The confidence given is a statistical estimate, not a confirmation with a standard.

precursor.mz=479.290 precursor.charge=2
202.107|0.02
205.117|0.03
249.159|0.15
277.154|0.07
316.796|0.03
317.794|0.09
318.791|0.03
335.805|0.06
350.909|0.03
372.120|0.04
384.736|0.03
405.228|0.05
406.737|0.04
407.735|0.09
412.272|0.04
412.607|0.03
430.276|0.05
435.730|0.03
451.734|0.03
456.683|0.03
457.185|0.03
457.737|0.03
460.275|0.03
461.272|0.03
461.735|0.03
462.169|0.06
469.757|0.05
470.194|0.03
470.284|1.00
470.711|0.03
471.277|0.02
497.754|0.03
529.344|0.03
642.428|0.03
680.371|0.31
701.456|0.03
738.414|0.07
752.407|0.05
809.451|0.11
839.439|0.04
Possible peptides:
  QQKLGSLAL | 85%
PTMs: none
Calculated mass: 956.5655 Da
Matched intensity: 43%
Bonds covered: 2 of 8
Observed mass: 956.565 Da
Order not fixed by the main ion series: K3-L4, G5-L9
Assigned peaks: b8-NH3++ = 405.228, y5 = 460.275, p-H2O++ = 470.284, y7 = 701.456, b7-NH3 = 738.414, b8-NH3 = 809.451

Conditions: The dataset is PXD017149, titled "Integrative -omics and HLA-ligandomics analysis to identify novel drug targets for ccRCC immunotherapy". Source organism: Homo sapiens. HLA ligandomics of clear cell renal cell carcinoma tumors, paired non-tumor kidney tissue and benign tissues was used to find tumor-exclusive HLA-presented peptides. These were intersected with ccRCC-enriched pathway genes from transcriptomics to propose immunotherapy targets. Digestion enzyme: none used. Fragmentation: CID; instrument: LTQ Orbitrap.